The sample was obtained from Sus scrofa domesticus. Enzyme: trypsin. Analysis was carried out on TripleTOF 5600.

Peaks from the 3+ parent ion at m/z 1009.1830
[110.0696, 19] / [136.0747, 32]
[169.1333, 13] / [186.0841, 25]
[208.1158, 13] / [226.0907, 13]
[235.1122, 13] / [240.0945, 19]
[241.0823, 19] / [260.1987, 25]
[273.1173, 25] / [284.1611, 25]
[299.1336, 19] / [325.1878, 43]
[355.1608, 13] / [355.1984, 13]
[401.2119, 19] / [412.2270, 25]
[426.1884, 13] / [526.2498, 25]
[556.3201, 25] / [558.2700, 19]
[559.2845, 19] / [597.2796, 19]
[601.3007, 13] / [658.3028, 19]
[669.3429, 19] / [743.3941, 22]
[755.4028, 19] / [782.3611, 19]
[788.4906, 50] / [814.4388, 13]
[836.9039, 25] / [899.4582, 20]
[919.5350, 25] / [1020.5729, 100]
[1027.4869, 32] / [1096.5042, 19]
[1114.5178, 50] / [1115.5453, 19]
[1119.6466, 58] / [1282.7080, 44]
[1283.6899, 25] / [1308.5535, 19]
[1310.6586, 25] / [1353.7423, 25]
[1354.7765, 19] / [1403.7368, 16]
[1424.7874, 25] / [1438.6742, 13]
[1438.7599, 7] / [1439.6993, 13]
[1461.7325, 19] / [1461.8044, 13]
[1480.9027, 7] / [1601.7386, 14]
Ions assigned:
- 260.1987: y2
- 788.4906: y8
- 919.5350: y9
- 1020.5729: y10
- 1119.6466: y11
- 1282.7080: y12
- 1353.7423: y13
- 1424.7874: y14
- 1027.4869: b8
- 1114.5178: b9
- 1310.6586: b11
- 1438.6742: b12
- 1601.7386: b13
- 836.9039: b14++
- 1096.5042: b9-H2O
- 597.2796: b10-H2O++
- 284.1611: internal SPV
- 325.1878: internal PVQ
- 559.2845: internal PVQYA
- 110.0696: imm H
- 136.0747: imm Y
Peptide: YLHENLEQSPVQYAAYVTMGGITSIIK, 0.90
Mods: none
Elemental formula: C137H213N33O42S
Error: +0.2 ppm
Matched intensity: 53%
Cleavages seen: 12 of 26
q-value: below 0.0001
Neutral mass: 3024.527 Da
Residues whose order the peaks leave open: Y1-Q8, P10-V11, G20-I25, I26-K27